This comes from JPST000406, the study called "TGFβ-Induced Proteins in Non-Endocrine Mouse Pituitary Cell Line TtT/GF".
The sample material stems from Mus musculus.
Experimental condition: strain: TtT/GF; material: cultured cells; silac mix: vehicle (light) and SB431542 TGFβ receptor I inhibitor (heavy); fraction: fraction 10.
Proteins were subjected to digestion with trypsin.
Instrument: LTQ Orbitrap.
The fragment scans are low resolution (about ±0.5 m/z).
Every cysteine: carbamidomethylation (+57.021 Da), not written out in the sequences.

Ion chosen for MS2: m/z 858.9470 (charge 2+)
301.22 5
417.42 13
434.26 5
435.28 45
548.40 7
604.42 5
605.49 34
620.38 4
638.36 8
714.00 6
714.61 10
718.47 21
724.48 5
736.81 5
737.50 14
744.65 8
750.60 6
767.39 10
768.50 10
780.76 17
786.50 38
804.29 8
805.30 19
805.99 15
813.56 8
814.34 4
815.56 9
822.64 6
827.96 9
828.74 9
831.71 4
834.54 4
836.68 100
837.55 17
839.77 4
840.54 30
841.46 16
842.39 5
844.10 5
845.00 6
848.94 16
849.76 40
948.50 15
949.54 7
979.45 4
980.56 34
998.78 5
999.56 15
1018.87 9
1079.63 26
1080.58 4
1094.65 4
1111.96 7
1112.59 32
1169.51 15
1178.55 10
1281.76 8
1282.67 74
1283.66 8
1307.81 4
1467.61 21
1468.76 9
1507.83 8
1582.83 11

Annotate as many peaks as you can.
435.28 y5+; 548.40 y6+; 605.49 y7+; 718.47 y8+; 980.56 y10+; 1079.63 y11+; 1307.81 y13+; 1582.83 y15+; 638.36 b5+; 737.50 b6+; 999.56 b8+; 1112.59 b9+; 1169.51 b10+; 1282.67 b11+; 1507.83 b14+; 620.38 b5-H2O+; 1094.65 b9-H2O+; 849.76 precursor-H2O++; 1080.58 y11+ 13C; 1283.66 b11+ 13C

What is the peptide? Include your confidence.
  K(+6)DCEVVMMIGLPGAGK(+6)	99%

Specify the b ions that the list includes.
b5, b6, b8, b9, b10, b11 and b14.

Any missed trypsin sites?
Zero.

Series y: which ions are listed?
y5, y6, y7, y8, y10, y11, y13 and y15.

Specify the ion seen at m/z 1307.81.
It is y13+ at m/z 1307.81: the last 13 residues (EVVMMIGLPGAGK), charge 1+.